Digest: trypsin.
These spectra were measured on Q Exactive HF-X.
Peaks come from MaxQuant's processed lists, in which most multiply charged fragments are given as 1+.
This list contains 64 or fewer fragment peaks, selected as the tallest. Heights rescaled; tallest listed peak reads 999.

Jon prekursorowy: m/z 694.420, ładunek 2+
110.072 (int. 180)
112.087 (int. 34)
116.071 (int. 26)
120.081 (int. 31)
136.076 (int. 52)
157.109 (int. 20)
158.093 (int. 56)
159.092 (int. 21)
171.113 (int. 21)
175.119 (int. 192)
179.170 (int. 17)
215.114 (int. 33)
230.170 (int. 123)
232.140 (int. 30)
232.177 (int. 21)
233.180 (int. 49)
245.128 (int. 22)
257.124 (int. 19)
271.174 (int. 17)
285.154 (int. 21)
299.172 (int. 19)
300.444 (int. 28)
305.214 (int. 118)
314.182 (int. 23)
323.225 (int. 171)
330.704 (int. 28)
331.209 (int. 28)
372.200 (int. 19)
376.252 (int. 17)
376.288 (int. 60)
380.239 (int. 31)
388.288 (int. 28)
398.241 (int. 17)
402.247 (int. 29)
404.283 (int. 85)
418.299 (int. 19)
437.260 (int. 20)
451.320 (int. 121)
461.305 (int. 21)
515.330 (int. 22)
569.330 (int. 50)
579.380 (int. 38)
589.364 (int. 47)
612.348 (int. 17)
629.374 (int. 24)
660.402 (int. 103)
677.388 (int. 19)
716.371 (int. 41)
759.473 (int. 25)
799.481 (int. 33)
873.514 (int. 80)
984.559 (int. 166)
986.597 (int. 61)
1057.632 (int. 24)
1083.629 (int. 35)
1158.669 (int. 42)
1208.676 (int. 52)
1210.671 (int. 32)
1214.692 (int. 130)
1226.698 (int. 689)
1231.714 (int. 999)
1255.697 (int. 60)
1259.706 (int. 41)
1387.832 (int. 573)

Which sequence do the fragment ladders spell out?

Precursor m/z 694.420 at 2+ works out to 1386.825 Da neutral mass.

y-ion series, C-terminus onward, starting at 19.018 (water plus a proton):
y1 175.119: +156.101 = R
y2 232.140: +57.021 = G
y3 331.209: +99.069 = V
y4 402.247: +71.038 = A
y5 515.330: +113.083 = L/I
y6 629.374: +114.044 = N
y8 799.481: +170.107 = a gap that may be A + V, or G + L/I (this step gives no order)
y10 984.559: +185.078 = a gap that may be A + N, or G + Q (this step gives no order)
Intact peptide (MH+) less the final y ion: 403.27 = V with the terminal +304.21

b ladder, read from the N-terminal end, beginning with a proton (1.007):
b1 404.283: +403.276 = V with the terminal +304.21
b2 461.305: +57.022 = G
b3 589.364: +128.059 = Q
b4 660.402: +71.038 = A
b5 759.473: +99.071 = V
b6 873.514: +114.041 = N
b7 986.597: +113.083 = L/I
b8 1057.632: +71.035 = A
Delta (MH+ - H2O - last b): 312.19 = tentatively R + R

This spectrum was matched to [TMTpro]-VGQAVNLAVGR, which has a computed mass of 1386.827 Da. The masses do not tell L from I, so that choice is not read from the ladders.

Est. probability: 0.99
Interpreted peaks:
mz,ion
112.087,immonium R-NH3
157.109,y1-H2O
158.093,y1-NH3
175.119,y1
215.114,y2-NH3
232.140,y2
257.124,int(GQA)
285.154,int(AVN)
299.172,int(QAV)
305.214,intact tag
314.182,y3-NH3
331.209,y3
376.288,a1
398.241,int(AVNL)
402.247,y4
404.283,b1
461.305,b2
515.330,y5
589.364,b3
612.348,y6-NH3
629.374,y6
660.402,b4
759.473,b5
799.481,y8
873.514,b6
984.559,y10
986.597,b7
1057.632,b8
1387.832,precursor